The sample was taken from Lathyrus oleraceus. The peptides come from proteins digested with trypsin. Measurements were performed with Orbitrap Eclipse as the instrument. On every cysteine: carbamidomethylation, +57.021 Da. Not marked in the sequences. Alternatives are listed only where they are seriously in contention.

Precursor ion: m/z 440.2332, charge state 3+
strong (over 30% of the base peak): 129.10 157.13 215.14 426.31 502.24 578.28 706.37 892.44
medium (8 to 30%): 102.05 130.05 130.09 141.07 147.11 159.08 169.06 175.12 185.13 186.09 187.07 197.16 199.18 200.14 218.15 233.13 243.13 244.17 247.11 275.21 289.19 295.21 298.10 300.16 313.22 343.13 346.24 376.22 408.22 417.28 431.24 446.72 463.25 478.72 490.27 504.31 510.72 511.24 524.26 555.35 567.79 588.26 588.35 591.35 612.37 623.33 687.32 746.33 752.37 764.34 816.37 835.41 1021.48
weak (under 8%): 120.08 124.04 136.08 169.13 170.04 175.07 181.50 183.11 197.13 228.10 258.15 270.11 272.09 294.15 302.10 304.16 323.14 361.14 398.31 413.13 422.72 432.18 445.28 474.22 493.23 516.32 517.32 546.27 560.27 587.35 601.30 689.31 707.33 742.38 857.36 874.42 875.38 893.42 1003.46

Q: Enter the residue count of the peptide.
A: 13 residues long.

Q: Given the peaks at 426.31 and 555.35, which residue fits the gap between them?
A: A residue mass of 129.04, that of glutamate (E), matches the observed gap of 129.04.

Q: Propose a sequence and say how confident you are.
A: KAILEGEDSSAAK (confidence 0.90)

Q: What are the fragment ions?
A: 102.05 [imm E]; 129.10 [y1-H2O]; 130.09 [y1-NH3]; 147.11 [y1]; 183.11 [b2-NH3]; 200.14 [b2]; 218.15 [y2]; 289.19 [y3]; 295.21 [b3-H2O]; 300.16 [LEG internal]; 302.10 [GED internal]; 313.22 [b3]; 361.14 [DSSA internal]; 376.22 [y4]; 398.31 [a4]; 426.31 [b4]; 463.25 [y5]; 555.35 [b5]; 560.27 [y6-H2O]; 578.28 [y6]; 612.37 [b6]; 689.31 [y7-H2O]; 707.33 [y7]; 746.33 [y8-H2O]; 764.34 [y8]

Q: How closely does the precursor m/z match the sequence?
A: The error is +0.1 ppm, given a calculated m/z of 440.2331.

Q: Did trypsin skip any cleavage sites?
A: Missed sites: 1, after K1.

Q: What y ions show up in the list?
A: y1, y2, y3, y4, y5, y6, y7 and y8.

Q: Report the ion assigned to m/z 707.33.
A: The peak at m/z 707.33 is y7: the last 7 residues (EDSSAAK), charge 1+.